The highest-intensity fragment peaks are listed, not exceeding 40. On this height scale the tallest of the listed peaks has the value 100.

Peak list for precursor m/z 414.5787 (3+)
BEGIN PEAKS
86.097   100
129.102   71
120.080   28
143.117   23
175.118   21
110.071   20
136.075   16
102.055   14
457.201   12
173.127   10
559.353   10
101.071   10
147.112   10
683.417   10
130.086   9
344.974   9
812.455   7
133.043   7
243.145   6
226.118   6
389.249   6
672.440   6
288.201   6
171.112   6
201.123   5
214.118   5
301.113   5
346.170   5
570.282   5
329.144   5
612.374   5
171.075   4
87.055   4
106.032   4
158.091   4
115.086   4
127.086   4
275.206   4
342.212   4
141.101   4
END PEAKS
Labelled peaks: imm L/I = 86.097, a1 = 129.102, int. AV-CO = 143.117, b4 = 457.201, y5 = 559.353, imm Q = 101.071, y1 = 147.112, y1-NH3 = 130.086, int. NK = 243.145, y3 = 389.249, y6 = 672.440, int. AV = 171.112, b2 = 214.118, int. GDQ = 301.113, b5 = 570.282, b3 = 329.144, imm N = 87.055, y2 = 275.206, int. VNK = 342.212
Top candidate: [Carbamidomethyl]-VGDQLLAVNKK
Confidence in the match: 70%
Other candidates: other, 30%

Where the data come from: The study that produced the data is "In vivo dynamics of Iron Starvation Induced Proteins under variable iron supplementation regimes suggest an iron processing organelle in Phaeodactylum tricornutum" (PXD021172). Sample organism: Phaeodactylum tricornutum. Sample details: material: cells. Protease: trypsin. Analysis was carried out on Q Exactive Plus.